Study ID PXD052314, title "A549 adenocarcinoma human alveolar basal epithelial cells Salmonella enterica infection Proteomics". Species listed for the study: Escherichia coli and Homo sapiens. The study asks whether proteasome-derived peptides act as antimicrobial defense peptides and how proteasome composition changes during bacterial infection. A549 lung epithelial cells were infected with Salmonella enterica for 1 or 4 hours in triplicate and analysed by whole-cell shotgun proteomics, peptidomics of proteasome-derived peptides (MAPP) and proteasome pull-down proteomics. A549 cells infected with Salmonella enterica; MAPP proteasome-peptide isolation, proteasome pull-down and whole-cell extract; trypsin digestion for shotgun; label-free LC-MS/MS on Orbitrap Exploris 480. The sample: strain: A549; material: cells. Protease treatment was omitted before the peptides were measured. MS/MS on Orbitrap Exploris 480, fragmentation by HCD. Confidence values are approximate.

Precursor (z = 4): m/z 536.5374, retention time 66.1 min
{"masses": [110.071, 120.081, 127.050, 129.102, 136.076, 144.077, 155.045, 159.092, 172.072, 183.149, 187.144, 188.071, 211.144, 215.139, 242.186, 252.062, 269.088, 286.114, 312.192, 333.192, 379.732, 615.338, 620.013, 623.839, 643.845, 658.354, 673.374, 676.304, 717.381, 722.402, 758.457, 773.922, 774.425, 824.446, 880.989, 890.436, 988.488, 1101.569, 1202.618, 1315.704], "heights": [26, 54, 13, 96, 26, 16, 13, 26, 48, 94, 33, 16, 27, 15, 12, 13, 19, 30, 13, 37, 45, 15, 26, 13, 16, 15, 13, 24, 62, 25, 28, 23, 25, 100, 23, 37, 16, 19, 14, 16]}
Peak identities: y2 +KW = 333.192, y6 = 758.457, y6(2+) = 379.732, y10(2+) = 643.845, y11(2+) +F = 717.381, y12(2+) +I = 773.922, y13(2+) +T = 824.446, y14(2+) +I = 880.989, y15(3+) +P = 620.013, b2 +NG = 172.072, b3 +N = 286.114, b2-NH3 = 155.045, b3-NH3 = 269.088, a2 = 144.077, int PI-CO = 183.149, int IT-CO = 187.144, int PI = 211.144, int IT = 215.139, int KI = 242.186, int PIT = 312.192, imm(F) = 120.081, imm(W) = 159.092, y12(2+)+i = 774.425
First choice: NGNPITIFQERDPSKIKW (confidence 0.99)
Calculated mass: 2142.1222 Da
Error: -0.8 ppm
Intensity explained: 67%
Bonds covered: 9 of 17
From protein: Glyceraldehyde-3-phosphate dehydrogenase (GAPDH, P04406)
Measured neutral mass: 2142.120 Da
Residues whose order the peaks leave open: N1-G2, Q9-D12, P13-I16, K17-W18